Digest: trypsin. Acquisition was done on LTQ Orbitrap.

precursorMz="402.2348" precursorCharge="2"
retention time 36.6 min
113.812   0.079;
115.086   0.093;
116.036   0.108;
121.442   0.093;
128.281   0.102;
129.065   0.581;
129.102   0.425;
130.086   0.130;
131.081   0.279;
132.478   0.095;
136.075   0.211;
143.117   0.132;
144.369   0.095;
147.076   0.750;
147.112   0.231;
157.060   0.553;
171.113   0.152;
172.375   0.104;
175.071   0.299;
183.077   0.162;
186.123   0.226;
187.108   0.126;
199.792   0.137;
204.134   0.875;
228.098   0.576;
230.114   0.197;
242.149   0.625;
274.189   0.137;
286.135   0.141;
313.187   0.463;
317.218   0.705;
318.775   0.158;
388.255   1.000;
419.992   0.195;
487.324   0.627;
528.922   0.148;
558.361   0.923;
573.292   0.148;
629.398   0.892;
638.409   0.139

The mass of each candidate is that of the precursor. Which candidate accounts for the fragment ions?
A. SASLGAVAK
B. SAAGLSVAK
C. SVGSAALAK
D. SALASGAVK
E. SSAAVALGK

Option E. Compare the matched b and y ions: 4 for A, 3 for B, 2 for C, 2 for D and 8 for E.

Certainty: 99%
Peak assignments: {"y1-H2O": 129.102, "y1-NH3": 130.086, "internal AV-CO": 143.117, "a2": 147.076, "y1": 147.112, "b2-H2O": 157.060, "internal AV": 171.113, "b2": 175.071, "y2-H2O": 186.123, "y2-NH3": 187.108, "y2": 204.134, "b3-H2O": 228.098, "internal SAA": 230.114, "internal AAV": 242.149, "internal AAVA": 313.187, "y3": 317.218, "y4": 388.255, "y5": 487.324, "y6": 558.361, "y7": 629.398}